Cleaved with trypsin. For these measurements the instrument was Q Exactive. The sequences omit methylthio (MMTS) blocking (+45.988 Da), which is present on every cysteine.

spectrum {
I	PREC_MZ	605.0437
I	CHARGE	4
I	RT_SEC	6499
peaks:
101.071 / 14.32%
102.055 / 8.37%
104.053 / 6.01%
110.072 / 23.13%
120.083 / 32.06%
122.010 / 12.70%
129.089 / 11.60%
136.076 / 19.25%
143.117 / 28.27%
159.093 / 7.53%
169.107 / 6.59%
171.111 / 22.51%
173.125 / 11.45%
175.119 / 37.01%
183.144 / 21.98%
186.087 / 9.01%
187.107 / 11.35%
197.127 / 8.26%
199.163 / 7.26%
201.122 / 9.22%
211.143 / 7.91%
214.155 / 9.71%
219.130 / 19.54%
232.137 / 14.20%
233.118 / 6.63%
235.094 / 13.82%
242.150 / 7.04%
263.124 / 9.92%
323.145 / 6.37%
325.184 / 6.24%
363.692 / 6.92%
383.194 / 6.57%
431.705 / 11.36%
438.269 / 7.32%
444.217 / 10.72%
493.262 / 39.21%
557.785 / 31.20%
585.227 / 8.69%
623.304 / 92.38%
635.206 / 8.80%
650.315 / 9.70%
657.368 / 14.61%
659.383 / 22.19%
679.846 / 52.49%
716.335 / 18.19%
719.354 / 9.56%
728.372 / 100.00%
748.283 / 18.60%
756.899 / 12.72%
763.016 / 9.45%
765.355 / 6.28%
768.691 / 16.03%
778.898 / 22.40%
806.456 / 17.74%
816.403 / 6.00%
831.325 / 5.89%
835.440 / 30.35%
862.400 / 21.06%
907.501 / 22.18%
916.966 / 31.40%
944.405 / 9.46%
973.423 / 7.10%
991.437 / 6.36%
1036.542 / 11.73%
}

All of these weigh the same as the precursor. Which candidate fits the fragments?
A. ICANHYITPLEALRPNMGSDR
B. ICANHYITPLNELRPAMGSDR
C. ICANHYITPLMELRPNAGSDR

Option C, ICANHYITPLMELRPNAGSDR. Matches (b and y ions) = 10 for A, 10 for B and 13 for C.

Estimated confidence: 99%
Fragment matches:
- 102.055: E immonium
- 104.053: M immonium
- 110.072: H immonium
- 136.076: Y immonium
- 175.119: y1
- 186.087: int AN
- 211.143: int PL
- 235.094: a2
- 323.145: int ANH
- 493.262: y9++
- 557.785: y10++
- 585.227: b5
- 623.304: y11++
- 679.846: y12++
- 716.335: y7
- 728.372: y13++
- 748.283: b6
- 768.691: y20+++
- 778.898: y14++
- 835.440: y15++
- 916.966: y16++
- 944.405: b8-H2O
Probably mixed in: GLETFSQLVGR, 2+, precursor 603.83. Ions: b2 171.111, y6 659.383, y7 806.456, y8 907.501, y9 1036.542